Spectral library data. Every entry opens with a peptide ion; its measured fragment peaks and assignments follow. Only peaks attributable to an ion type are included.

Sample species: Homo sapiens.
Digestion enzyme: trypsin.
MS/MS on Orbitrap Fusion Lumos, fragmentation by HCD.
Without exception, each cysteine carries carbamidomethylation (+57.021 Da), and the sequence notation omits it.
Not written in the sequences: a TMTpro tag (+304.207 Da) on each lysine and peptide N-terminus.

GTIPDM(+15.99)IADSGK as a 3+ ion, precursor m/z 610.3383
185.092 : 2 int PD-CO, 203.066 : 1 int DS, 213.087 : 21 int PD, 263.069 : 3 int DM(+15.99)
305.214 : 5 cleaved tag, 346.698 : 1 y4-H2O^2, 360.122 : 54 int PDM(+15.99), 362.236 : 2 b1
435.288 : 2 a2, 445.273 : 4 b2-H2O, 451.320 : 14 y1, 463.283 : 30 b2
473.206 : 3 int IPDM(+15.99), 508.341 : 27 y2, 544.242 : 1 int PDM(+15.99)IA, 548.372 : 14 a3
558.357 : 9 b3-H2O, 576.367 : 100 b3, 595.373 : 28 y3, 659.269 : 2 int PDM(+15.99)IAD
692.389 : 5 y4-H2O, 710.399 : 34 y4, 763.425 : 5 y5-H2O, 781.436 : 26 y5
788.446 : 36 b5, 871.482 : 5 b6-CH4SO, 894.520 : 4 y6, 935.481 : 22 b6
1048.566 : 1 b7
Chance of being right: 0.99

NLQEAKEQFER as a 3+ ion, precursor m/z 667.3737
120.081 : 14 F immonium, 158.092 : 13 y1-NH3, 175.118 : 100 y1, 304.161 : 14 y2
305.214 : 40 cleaved tag, 419.257 : 58 b1, 532.340 : 27 b2, 579.286 : 41 y4
606.337 : 29 y7^2, 646.893 : 35 b6^2, 660.399 : 33 b3, 661.699 : 13 prec-NH3^3
708.329 : 16 y5, 711.415 : 41 b7^2, 734.887 : 19 y9^2, 775.442 : 30 b8^2
789.439 : 14 b4, 860.477 : 15 b5, 913.495 : 26 b10^2, 1340.703 : 14 y8
Chance of being right: 0.99

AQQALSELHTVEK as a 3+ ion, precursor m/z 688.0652
110.071 : 70 H immonium, 217.082 : 5 int SE, 223.155 : 5 int LH-CO, 239.114 : 14 int HT
251.150 : 12 int LH, 305.215 : 12 cleaved tag, 376.252 : 23 b1, 450.268 : 29 y5-H2O^2
451.321 : 50 y1, 459.273 : 21 y5^2, 467.225 : 6 int SELH, 504.311 : 23 b2
562.353 : 9 y2-H2O, 580.363 : 71 y2, 632.370 : 34 b3, 641.858 : 19 b9^2
642.360 : 22 b9^2+i, 679.432 : 75 y3, 682.062 : 15 prec-H2O^3, 682.396 : 56 prec-NH3^3
683.377 : 18 b10-H2O^2, 683.878 : 24 b10-H2O^2+i, 692.382 : 17 b10^2, 692.883 : 24 b10^2+i
703.407 : 68 b4, 732.912 : 5 b11-H2O^2, 733.412 : 7 b11-H2O^2+i, 762.469 : 7 y4-H2O
780.480 : 100 y4, 806.439 : 5 b12^2, 806.939 : 9 b12^2+i, 816.491 : 39 b5
885.512 : 10 b6-H2O, 899.528 : 12 y5-H2O, 903.523 : 18 b6, 917.538 : 39 y5
1004.570 : 8 a7, 1014.555 : 19 b7-H2O, 1030.623 : 8 y6, 1032.566 : 71 b7
1117.654 : 8 a8, 1145.649 : 62 b8, 1246.698 : 8 y8
Chance of being right: 0.99

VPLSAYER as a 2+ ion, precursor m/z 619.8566
136.076 : 13 Y immonium, 158.092 : 3 y1-NH3, 175.119 : 40 y1, 280.165 : 3 int PLS-H2O
287.135 : 6 y2-NH3, 298.176 : 5 int PLS, 304.161 : 3 y2, 305.214 : 15 cleaved tag
369.213 : 5 int PLSA, 376.288 : 29 a1, 404.283 : 71 b1, 450.198 : 7 y3-NH3
467.225 : 3 y3, 532.276 : 5 int PLSAY, 538.261 : 3 y4, 608.267 : 2 y5-NH3
610.852 : 6 prec-H2O^2, 614.420 : 8 b3, 625.294 : 5 y5, 661.318 : 6 int PLSAYE
683.441 : 6 b4-H2O, 701.452 : 8 b4, 754.479 : 4 b5-H2O, 772.489 : 17 b5
817.420 : 4 y7-H2O, 818.404 : 17 y7-NH3, 835.430 : 100 y7, 935.552 : 5 b6
Chance of being right: 0.99

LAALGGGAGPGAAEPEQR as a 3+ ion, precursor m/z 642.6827
155.081 : 18 int GP, 175.119 : 11 y1, 212.103 : 10 int GPG, 226.118 : 15 int AGP
283.140 : 8 int GAGP, 297.155 : 8 int PGAA, 303.177 : 30 y2, 305.214 : 9 cleaved tag
418.299 : 21 b1, 477.735 : 28 y9^2, 489.336 : 32 b2, 512.246 : 15 y4-NH3
529.273 : 92 y4, 560.373 : 100 b3, 637.013 : 31 prec-NH3^3, 658.315 : 25 y5
673.457 : 42 b4, 729.352 : 58 y6, 730.477 : 14 b5, 787.500 : 11 b6
800.389 : 26 y7, 844.521 : 39 b7, 857.410 : 47 y8, 887.563 : 8 a8
915.559 : 27 b8, 954.463 : 57 y9, 972.580 : 34 b9, 1011.484 : 40 y10
Chance of being right: 0.99